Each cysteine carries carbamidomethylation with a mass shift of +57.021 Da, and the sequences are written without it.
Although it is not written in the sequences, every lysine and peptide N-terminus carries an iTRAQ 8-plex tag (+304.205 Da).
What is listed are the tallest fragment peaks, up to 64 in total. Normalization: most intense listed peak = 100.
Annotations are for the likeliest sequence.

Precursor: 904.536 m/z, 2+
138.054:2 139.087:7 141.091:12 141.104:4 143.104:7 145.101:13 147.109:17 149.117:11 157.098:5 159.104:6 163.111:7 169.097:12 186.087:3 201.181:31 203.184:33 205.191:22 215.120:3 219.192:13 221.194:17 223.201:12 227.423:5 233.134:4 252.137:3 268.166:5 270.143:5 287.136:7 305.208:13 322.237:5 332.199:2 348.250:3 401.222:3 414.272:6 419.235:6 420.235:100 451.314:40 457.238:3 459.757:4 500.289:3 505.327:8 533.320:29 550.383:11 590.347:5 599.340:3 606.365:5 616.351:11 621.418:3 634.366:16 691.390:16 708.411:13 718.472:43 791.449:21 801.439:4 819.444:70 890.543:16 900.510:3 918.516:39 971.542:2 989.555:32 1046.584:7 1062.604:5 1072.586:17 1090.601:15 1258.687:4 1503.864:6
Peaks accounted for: b1 420.235 | b5 819.444 | y4 718.472 | y1 451.314 | b6 918.516 | b7 989.555 | b2 533.320 | a5 791.449 | b8-H2O 1072.586 | b4 691.390 | b3 634.366 | y6 890.543 | b8 1090.601 | whole tag 305.208 | internal-PA 169.097 | y2 550.383 | b3-H2O 616.351 | a2 505.327 | internal-TGQ 287.136 | internal-ATP 270.143 | a3 606.365 | internal-PAV 268.166 | a8 1062.604 | b5-H2O 801.439 | b10 1258.687 | b6-H2O 900.510 | y3 621.418 | internal-GQ 186.087 | b7-H2O 971.542
Best candidate: DLTGQVATPAVK, 0.99
PTMs: only the fixed ones | Explained intensity: 65% | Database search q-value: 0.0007 | From protein: Microtubule associated protein 1B (MAP1B, A0A452EI94) | Protein's organism: Capra hircus | Precursor neutral mass: 1807.057 Da

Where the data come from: The sample was sourced from Capra hircus. Sample details: strain: Anhui white goat; material: ovary; itraq mix: prepubertal and pubertal ovaries. Enzymatic digestion was performed using trypsin. Spectra from Q Exactive HF.